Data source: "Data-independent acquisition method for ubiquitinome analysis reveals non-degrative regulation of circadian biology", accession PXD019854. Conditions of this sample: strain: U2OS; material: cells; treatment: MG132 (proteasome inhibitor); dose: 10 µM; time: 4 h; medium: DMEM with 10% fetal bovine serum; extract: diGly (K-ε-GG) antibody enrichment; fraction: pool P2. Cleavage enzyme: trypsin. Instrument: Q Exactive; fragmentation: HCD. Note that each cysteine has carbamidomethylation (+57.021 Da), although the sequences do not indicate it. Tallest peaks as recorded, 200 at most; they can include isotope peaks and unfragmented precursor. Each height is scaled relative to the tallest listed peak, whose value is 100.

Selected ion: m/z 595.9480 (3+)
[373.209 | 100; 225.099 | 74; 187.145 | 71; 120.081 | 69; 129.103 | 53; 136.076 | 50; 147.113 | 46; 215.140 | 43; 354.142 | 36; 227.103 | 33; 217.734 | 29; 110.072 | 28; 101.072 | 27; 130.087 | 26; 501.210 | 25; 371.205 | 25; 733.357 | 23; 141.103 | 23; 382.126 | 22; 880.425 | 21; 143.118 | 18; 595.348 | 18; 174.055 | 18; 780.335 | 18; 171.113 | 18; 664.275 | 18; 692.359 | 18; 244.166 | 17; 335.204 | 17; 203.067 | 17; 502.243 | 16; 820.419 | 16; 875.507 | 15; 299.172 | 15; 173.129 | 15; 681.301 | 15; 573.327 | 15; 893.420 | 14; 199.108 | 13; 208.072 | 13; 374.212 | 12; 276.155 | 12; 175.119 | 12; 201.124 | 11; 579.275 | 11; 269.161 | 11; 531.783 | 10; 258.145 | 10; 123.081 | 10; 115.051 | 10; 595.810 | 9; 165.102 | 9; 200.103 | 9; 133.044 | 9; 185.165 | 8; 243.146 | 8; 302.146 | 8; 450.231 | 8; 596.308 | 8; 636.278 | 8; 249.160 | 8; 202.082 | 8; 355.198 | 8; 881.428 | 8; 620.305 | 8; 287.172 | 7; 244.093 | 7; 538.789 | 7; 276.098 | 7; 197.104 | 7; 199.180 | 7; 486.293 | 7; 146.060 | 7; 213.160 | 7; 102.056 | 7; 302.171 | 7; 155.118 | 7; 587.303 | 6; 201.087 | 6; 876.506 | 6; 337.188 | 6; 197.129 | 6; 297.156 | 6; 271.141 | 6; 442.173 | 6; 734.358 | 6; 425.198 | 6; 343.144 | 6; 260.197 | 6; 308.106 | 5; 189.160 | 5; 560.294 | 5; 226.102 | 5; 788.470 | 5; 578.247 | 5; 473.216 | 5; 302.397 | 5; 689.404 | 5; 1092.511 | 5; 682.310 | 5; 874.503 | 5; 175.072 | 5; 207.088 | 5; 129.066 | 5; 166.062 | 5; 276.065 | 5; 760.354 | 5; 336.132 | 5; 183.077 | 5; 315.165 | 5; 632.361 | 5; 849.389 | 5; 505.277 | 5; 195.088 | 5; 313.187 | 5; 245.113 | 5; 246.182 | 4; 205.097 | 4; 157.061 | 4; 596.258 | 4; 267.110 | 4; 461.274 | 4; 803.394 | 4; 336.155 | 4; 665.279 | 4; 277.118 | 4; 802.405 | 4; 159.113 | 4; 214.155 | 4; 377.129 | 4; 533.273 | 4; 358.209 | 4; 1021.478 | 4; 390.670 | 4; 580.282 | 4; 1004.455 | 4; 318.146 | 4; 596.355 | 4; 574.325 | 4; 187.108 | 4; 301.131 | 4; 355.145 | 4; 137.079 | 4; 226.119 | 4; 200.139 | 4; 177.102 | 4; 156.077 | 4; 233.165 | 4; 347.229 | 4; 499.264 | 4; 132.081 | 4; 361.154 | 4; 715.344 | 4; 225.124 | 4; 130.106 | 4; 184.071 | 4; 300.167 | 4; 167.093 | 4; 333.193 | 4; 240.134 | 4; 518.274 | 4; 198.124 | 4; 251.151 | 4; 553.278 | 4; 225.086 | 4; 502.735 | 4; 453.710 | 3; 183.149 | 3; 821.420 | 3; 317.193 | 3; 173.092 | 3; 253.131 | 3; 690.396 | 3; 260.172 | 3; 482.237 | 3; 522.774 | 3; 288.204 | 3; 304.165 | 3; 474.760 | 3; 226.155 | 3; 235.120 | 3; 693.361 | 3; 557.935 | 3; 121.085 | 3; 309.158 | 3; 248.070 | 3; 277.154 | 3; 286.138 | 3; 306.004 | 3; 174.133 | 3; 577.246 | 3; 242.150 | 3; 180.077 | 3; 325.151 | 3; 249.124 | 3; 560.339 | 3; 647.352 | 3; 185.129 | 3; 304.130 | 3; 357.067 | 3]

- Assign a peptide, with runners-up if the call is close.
  1. SHEFYK(+114.04)FCSLPEK	0.99

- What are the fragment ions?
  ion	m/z
y3	373.21
b2	225.10
imm(F)	120.08
y1-18	129.10
imm(Y)	136.08
y1	147.11
b3	354.14
imm(H)	110.07
y1-17	130.09
b4	501.21
y6	733.36
y7	880.43
b5	664.28
y5	573.33
parent^2	893.42
y3 isotope	374.21
y2	276.16
y2-18	258.15
imm(C(cam))	133.04
a5	636.28
y3-18	355.20
y7 isotope	881.43
a2	197.10
y4	486.29
imm(E)	102.06
y6 isotope	734.36
int. CSL-18	343.14
b2 isotope	226.10
a4	473.22
b2-18	207.09
b3-18	336.13
b5 isotope	665.28
y5 isotope	574.33
y3^2	187.11
b3 isotope	355.15
imm(Y) isotope	137.08
int. CSL	361.15
y6-18	715.34
y1-18 isotope	130.11
int. FYK(+114.04)	553.28
b6^2	453.71
imm(F) isotope	121.09
int. HEFY	577.25
Apparently also in the isolation window: GGSISVQVNSIK [z=2] - b2 115.05, b3 202.08, y2 260.20, b4 315.17, y3 347.23, y4 461.27, y5 560.34, y8 874.50